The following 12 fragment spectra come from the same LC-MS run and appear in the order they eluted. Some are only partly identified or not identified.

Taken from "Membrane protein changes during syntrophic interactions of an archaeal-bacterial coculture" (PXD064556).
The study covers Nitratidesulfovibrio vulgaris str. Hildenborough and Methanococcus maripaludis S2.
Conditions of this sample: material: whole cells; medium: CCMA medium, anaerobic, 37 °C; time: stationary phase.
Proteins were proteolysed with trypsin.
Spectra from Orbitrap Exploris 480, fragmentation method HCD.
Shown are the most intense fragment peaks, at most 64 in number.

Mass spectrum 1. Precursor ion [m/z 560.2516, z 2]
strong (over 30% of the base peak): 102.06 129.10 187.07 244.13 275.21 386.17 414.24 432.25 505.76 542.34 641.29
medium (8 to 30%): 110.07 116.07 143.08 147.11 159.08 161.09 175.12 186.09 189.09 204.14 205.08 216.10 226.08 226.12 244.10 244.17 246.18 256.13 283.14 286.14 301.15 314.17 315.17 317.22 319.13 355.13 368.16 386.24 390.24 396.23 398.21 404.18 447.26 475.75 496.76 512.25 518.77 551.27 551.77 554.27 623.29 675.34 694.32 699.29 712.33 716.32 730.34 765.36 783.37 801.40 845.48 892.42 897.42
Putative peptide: STGGTPASAANEG (probable, 90%)
Assigned peaks: y2 +EG 205.08, y3 +N 319.13, b2 +ST 189.09, b5 +GGT 404.18, b9 730.34, y2-H2O 187.07, b5-H2O 386.17, b7-H2O 554.27, b8-H2O 641.29, b9-H2O 712.33, b10-H2O 783.37, a2 161.09, TGG internal 216.10, GTP internal 256.13, ASAA internal 301.15, PASAA internal 398.21, PASAAN internal 512.25, imm(E) 102.06

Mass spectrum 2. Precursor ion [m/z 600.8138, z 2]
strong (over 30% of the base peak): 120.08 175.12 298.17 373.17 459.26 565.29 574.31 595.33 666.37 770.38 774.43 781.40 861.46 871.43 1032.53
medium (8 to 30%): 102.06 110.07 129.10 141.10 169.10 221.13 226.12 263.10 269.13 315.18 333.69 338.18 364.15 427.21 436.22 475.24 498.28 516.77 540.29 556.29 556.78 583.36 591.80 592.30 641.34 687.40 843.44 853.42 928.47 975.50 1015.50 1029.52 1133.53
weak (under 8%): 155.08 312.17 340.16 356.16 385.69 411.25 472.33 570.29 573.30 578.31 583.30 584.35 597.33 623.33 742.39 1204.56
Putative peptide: APGNSSIVHYR (secure, 99%)
Assigned peaks: y1 +R 175.12, y2 +Y 338.18, y3 +H 475.24, y4 +V 574.31, y5 +I 687.40, y6 +S 774.43, y7 +S 861.46, y8 +N 975.50, y9 +G 1032.53, y9++ 516.77, y10++ +P 565.29, b2 +AP 169.10, b3 +G 226.12, b4 +N 340.16, y9-NH3 1015.50, y10-H2O++ 556.29, y10-NH3++ 556.78, a2 141.10, a4 312.17, precursor-H2O++ 591.80, precursor-NH3++ 592.30, PG internal 155.08, PGN internal 269.13, PGNS internal 356.16, imm(H) 110.07
Another precursor seems to contribute: ASRPQTETFDAPSHVR [z=3] - b3 315.18, y3 411.25, y4 498.28, b5 540.29, y5 595.33, b6 641.34, y6 666.37, b7 770.38, y7 781.40, b8 871.43, y8 928.47, y9 1029.52, b10 1133.53, b11 1204.56

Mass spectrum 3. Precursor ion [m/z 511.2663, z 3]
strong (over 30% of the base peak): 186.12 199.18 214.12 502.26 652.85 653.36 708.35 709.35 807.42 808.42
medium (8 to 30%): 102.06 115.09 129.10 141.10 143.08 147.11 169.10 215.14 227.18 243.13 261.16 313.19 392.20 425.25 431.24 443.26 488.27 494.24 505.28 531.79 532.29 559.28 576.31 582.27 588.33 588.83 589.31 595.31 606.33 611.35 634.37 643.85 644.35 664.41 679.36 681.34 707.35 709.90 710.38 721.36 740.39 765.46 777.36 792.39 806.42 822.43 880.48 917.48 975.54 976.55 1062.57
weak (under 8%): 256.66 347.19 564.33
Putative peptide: KNLSPAEADTLMNK (probable, 90%)
Assigned peaks: y1 +K 147.11, y2 +N 261.16, y3 +M 392.20, y4 +L 505.28, y5 +T 606.33, y6 +D 721.36, y7 +A 792.39, b4 443.26, b6 +PA 611.35, b7 +E 740.39, y1-H2O 129.10, y5-H2O 588.33, b4-H2O 425.25, imm(E) 102.06

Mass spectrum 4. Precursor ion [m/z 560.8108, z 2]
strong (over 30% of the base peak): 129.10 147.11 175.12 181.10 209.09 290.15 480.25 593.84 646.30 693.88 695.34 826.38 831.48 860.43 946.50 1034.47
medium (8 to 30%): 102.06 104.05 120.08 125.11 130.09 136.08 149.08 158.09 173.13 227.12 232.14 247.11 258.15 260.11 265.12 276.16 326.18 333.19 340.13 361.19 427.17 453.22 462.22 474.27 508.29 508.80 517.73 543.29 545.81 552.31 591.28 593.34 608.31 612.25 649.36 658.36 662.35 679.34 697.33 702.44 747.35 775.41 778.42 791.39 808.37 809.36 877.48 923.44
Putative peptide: SRVVFLEDR (secure, 99%)
Assigned peaks: y1 +R 175.12, y2 +D 290.15, y5 +FLE 679.34, y6 +V 778.42, y7 +V 877.48, b6 702.44, b7 +E 831.48, b8 +D 946.50, y1-NH3 158.09, y8-H2O++ 508.29, b2-NH3 227.12, b3-NH3 326.18, imm(E) 102.06, imm(F) 120.08

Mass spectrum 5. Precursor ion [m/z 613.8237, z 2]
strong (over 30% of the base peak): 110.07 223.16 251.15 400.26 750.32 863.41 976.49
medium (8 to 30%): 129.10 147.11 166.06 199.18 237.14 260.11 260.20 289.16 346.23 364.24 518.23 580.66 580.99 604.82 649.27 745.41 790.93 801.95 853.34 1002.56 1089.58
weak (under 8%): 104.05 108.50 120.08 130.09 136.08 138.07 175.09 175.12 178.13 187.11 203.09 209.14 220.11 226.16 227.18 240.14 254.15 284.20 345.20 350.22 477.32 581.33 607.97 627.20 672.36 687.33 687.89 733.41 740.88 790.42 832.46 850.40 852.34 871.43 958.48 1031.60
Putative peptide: HLLLTMGGDGGR (secure, 99%)
Assigned peaks: y1 +R 175.12, y3 +GG 289.16, y6 +GGD 518.23, y7 +M 649.27, y8 +T 750.32, y9 +L 863.41, y10 +L 976.49, y11 +L 1089.58, b2 +HL 251.15, b3 +L 364.24, b4 +L 477.32, y10-H2O 958.48, b3-H2O 346.23, a2 223.16, precursor-H2O++ 604.82, LL-CO internal 199.18, LL internal 227.18, imm(M) 104.05, imm(H) 110.07

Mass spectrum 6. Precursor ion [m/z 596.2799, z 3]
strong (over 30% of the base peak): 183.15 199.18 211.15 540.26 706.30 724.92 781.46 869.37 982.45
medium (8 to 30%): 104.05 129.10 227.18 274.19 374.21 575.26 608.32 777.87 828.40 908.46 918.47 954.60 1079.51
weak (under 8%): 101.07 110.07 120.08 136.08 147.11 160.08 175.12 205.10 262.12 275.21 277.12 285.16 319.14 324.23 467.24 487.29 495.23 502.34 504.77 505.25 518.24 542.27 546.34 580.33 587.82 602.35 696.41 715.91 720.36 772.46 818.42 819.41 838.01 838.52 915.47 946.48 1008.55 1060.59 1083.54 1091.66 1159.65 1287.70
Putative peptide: MTDDQIHQTDWLQR (probable, 90%)
Assigned peaks: y1 +R 175.12, y4 +WLQ 602.35, y6 +TD 818.42, y7 +Q 946.48, y8 +H 1083.54, y11++ +DQI 720.36, y12++ +D 777.87, y13++ +T 828.40, a2 205.10, imm(Q) 101.07, imm(M) 104.05, imm(H) 110.07

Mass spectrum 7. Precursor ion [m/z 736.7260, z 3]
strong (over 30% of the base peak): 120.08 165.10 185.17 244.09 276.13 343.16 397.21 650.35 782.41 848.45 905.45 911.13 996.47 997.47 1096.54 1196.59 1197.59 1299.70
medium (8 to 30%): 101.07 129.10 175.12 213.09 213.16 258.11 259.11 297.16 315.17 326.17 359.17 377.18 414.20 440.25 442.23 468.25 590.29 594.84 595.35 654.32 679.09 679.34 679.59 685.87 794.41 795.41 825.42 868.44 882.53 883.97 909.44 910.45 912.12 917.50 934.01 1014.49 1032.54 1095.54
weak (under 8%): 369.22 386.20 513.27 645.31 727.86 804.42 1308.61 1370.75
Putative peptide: GDAVVAPDLAPGIDISVDKEAR (probable, 90%)
Assigned peaks: y1 +R 175.12, y7 804.42, y8 +I 917.50, y9 +D 1032.54, y12 +PGI 1299.70, y12++ 650.35, y13 +A 1370.75, y13++ 685.87, y16++ +PDL 848.45, y17++ +A 883.97, b3 +GDA 244.09, b4 +V 343.16, b5 +V 442.23, b6 +A 513.27, a4 315.17, PDL internal 326.17, APDL internal 397.21
Another precursor seems to contribute: FQTVSDFEEITR [z=2] - b2 276.13, b3 377.18, y6 794.41, y7 909.44, y8 996.47, y9 1095.54, y10 1196.59

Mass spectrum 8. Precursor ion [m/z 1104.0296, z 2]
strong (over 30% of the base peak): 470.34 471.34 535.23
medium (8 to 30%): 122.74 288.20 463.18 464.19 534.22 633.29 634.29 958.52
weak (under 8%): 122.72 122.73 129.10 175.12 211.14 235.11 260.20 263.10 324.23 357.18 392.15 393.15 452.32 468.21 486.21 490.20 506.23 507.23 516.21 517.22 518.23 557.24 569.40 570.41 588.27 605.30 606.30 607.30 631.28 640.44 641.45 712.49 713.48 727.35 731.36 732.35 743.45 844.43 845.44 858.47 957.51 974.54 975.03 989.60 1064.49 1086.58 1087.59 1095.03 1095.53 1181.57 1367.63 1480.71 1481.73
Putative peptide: (-17.03)-QDKMAGLLGESEQFSGQAEAK (uncertain, 60%)
Assigned peaks: y11 1181.57, y13 +GE 1367.63, y14 +L 1480.71, b4 486.21, b5 +A 557.24, b7 +GL 727.35, y14-NH3++ 732.35, b4-H2O 468.21, b11-H2O 1095.53, precursor-H2O++ 1095.03

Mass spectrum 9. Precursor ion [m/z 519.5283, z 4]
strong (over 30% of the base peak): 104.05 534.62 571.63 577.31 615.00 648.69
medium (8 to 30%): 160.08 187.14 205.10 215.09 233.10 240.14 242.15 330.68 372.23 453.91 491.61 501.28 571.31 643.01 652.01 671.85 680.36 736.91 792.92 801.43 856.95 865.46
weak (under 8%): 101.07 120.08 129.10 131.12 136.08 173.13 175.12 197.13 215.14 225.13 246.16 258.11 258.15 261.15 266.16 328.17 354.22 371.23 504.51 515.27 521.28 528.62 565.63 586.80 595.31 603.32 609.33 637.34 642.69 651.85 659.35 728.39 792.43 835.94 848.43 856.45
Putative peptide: MTLQELGLMLREEREAR (secure, 99%)
Assigned peaks: y1 +R 175.12, y2 +A 246.16, y4++ +RE 266.16, y5++ +E 330.68, y9++ 595.31, y10++ +L 651.85, y11++ +G 680.36, y11+++ 453.91, y12++ +L 736.91, y12+++ 491.61, y13++ +E 801.43, y13+++ 534.62, y14++ +Q 865.46, y14+++ 577.31, y15+++ +L 615.00, y16+++ +T 648.69, b2 +MT 233.10, y8-NH3++ 521.28, y9-NH3++ 586.80, y11-NH3++ 671.85, y12-NH3++ 728.39, y13-H2O++ 792.43, y13-NH3++ 792.92, y14-H2O++ 856.45, y14-NH3++ 856.95, b2-H2O 215.09, b3-H2O 328.17, a2 205.10, precursor-NH3++++ 515.27, TL-CO internal 187.14, TL-H2O internal 197.13, TL internal 215.14, LQ internal 242.15, QE internal 258.11, imm(Q) 101.07, imm(M) 104.05

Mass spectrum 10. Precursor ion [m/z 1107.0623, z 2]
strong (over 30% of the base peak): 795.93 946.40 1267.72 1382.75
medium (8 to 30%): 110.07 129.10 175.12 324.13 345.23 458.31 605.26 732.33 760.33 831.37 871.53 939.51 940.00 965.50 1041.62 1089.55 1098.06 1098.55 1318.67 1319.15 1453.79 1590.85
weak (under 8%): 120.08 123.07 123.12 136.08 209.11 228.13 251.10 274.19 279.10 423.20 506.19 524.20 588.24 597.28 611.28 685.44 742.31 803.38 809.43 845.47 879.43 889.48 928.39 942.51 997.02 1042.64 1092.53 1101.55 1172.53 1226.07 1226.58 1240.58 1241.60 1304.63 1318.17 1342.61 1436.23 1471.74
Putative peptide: GYDTSVHADPEGLWNIIAVR (secure, 99%)
Assigned peaks: y1 +R 175.12, y2 +V 274.19, y3 +A 345.23, y4 +I 458.31, y6 +NI 685.44, y7 +W 871.53, y9 +GL 1041.62, y11 +PE 1267.72, y12 +D 1382.75, y13 +A 1453.79, y14 +H 1590.85, y14++ 795.93, y15++ +V 845.47, y17++ +TS 939.51, y18++ +D 997.02, b5 524.20, b7 +VH 760.33, b8 +A 831.37, b9 +D 946.40, b13 1342.61, b5-H2O 506.19, b6-H2O 605.26, b9-H2O 928.39, a7 732.33, a8 803.38, precursor-H2O++ 1098.06, precursor-NH3++ 1098.55, HA internal 209.11, NI internal 228.13, YD-CO internal 251.10, YD internal 279.10, HAD internal 324.13, VHAD internal 423.20, imm(H) 110.07, imm(Y) 136.08

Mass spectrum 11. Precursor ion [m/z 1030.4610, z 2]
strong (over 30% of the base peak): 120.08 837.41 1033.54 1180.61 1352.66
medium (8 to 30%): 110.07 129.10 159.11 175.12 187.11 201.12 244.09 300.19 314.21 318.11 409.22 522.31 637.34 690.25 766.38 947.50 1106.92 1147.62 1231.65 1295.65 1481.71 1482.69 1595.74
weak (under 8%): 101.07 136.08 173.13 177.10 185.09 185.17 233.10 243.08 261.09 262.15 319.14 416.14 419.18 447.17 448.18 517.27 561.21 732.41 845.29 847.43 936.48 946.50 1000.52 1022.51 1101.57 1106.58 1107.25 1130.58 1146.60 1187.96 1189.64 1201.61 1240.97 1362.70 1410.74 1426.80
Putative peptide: EMGFNEGDFPVAEDLFSR (secure, 99%)
Assigned peaks: y1 +R 175.12, y2 +S 262.15, y3 +F 409.22, y4 +L 522.31, y5 +D 637.34, y6 +E 766.38, y7 +A 837.41, y8 +V 936.48, y9 +P 1033.54, y9++ 517.27, y10 +F 1180.61, y11 +D 1295.65, y12 +G 1352.66, y13 +E 1481.71, y14 +N 1595.74, b2 +EM 261.09, b3 +G 318.11, b2-H2O 243.08, b4-H2O 447.17, b6-H2O 690.25, a2 233.10, NE internal 244.09, GFN internal 319.14, NEGD internal 416.14, GFNE internal 448.18, imm(F) 120.08

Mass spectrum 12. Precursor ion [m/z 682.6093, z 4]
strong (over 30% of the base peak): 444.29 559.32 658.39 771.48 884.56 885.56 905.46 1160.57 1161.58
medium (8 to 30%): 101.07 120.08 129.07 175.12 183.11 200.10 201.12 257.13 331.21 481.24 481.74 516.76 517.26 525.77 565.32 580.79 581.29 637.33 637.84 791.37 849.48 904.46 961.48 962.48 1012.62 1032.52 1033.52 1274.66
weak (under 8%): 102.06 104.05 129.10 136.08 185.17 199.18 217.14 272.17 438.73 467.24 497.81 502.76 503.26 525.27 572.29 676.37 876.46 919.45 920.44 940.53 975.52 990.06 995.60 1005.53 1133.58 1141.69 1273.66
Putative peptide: EVEDFEVGLLRAEFMLGNIGVHPR (probable, 90%)
Assigned peaks: y1 +R 175.12, y2 +P 272.17, y5 +GVH 565.32, y8 +GNI 849.48, y17++ 940.53, y18++ +V 990.06, a1 102.06, a2 201.12, imm(M) 104.05, imm(F) 120.08
Another precursor seems to contribute: ADLRDYGIGAQILVDLGVR [z=3] - y3 331.21, y4 444.29, y5 559.32, y6 658.39, y7 771.48, b7 791.37, y8 884.56, b8 904.46, b9 961.48, y9 1012.62, b10 1032.52, b11 1160.57, b12 1273.66